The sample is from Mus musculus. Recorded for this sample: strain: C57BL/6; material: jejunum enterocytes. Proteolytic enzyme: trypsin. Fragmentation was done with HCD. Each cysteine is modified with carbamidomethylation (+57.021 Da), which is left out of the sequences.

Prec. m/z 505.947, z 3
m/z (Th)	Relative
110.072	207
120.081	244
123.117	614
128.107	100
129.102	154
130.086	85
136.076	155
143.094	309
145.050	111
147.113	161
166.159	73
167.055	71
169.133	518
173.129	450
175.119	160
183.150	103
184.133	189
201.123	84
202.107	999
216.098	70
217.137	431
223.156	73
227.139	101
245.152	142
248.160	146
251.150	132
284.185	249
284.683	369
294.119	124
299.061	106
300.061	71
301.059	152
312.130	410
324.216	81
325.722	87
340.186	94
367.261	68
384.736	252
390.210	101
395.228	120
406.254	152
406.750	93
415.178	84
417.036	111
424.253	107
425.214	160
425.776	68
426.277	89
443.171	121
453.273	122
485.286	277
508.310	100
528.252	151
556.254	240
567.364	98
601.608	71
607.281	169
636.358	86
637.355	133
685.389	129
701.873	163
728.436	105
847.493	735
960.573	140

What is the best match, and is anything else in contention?
IMSSHLPIELFTK
Conf.: 0.99

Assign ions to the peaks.
147.113 = y1 | 248.160 = y2 | 395.228 = y3 | 508.310 = y4 | 637.355 = y5 | 847.493 = y7 | 424.253 = y7++ | 960.573 = y8 | 636.358 = y11++ | 701.873 = y12++ | 556.254 = b5 | 129.102 = y1-H2O | 130.086 = y1-NH3 | 217.137 = a2 | 294.119 = internal-SSH-H2O | 312.130 = internal-SSH | 340.186 = internal-PIE | 425.214 = internal-SSHL | 443.171 = internal-MSSH | 453.273 = internal-LPIE | 110.072 = imm H | 120.081 = imm F

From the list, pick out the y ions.
y1, y2, y3, y4, y5, y7, y8, y11 and y12.

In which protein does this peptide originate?
Sulfotransferase 2B1 (Sult2b1, O35400), residues 118 to 130.

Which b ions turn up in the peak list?
b5.